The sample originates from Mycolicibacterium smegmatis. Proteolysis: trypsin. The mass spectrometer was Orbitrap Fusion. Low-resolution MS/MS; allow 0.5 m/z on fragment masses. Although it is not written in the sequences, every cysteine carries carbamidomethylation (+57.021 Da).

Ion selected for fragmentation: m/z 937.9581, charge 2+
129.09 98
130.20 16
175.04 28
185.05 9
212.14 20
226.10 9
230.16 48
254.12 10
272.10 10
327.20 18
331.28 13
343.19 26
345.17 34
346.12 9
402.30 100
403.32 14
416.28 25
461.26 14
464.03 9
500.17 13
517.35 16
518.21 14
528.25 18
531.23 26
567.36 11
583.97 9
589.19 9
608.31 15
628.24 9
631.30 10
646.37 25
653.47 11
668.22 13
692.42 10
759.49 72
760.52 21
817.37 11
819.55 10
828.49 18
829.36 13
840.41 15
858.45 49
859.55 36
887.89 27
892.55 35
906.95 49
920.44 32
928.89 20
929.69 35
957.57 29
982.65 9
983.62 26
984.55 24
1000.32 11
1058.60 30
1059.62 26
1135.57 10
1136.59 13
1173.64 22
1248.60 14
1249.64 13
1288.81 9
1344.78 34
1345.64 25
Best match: TKDADGNDTVVLEDGGIR
P(correct): 0.99
PTMs: none
Calculated mass: 1873.9017 Da
Precursor error: -0.1 ppm
Explained intensity: 46%
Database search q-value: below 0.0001
Species: Mycolicibacterium smegmatis
Measured neutral mass: 1873.902 Da
Stretches of unproven order: T1-K2, D3-A4, G6-N7, G15-I17
Annotated peaks:
175.04: y1
212.14: b2-H2O
230.16: b2
327.20: b3-H2O or y3-H2O
345.17: b3 or y3
402.30: y4
403.32: y4 M+1
416.28: b4
517.35: y5
531.23: b5
646.37: y6
759.49: y7
760.52: y7 M+1
817.37: b8
858.45: y8
928.89: precursor-H2O++
957.57: y9
1058.60: y10
1173.64: y11
1344.78: y13
1345.64: y13 M+1